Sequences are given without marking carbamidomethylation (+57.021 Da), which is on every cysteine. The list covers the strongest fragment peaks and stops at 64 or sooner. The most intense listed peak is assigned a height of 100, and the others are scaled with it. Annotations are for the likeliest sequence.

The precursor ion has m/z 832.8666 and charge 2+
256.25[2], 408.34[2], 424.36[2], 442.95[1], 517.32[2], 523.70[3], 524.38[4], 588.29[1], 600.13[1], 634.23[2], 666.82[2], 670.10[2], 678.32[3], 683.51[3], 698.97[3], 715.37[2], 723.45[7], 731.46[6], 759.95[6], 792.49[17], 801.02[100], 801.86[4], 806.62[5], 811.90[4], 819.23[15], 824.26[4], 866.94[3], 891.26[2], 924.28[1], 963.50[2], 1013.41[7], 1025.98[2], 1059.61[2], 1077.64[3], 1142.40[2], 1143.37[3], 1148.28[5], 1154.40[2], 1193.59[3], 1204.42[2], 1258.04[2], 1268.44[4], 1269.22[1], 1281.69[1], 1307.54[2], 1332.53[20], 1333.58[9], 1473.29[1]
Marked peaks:
408.34	y3 +NM[Oxidation]K
723.45	y6 +AED
1077.64	y9 +PQE
1332.53	y12 +PSA
517.32	b5
588.29	b6 +A
1013.41	b10
1142.40	b11 +E
634.23	y5-H2O
1059.61	y9-H2O
1333.58	y12 13C
Best match: M[Oxidation]GKPSAPQEAEDNM[Oxidation]K [0.99]
Modifications: oxidation on M1 and oxidation on M14 | Precursor error: +0.3 ppm | Cleavages seen: 7 of 14 | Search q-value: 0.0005 | Organism: Homo sapiens

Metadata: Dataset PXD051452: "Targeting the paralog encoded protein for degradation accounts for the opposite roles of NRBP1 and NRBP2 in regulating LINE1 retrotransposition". Organism of origin: Homo sapiens. The protease used was trypsin. MS2 resolution: low (0.5 m/z tolerance).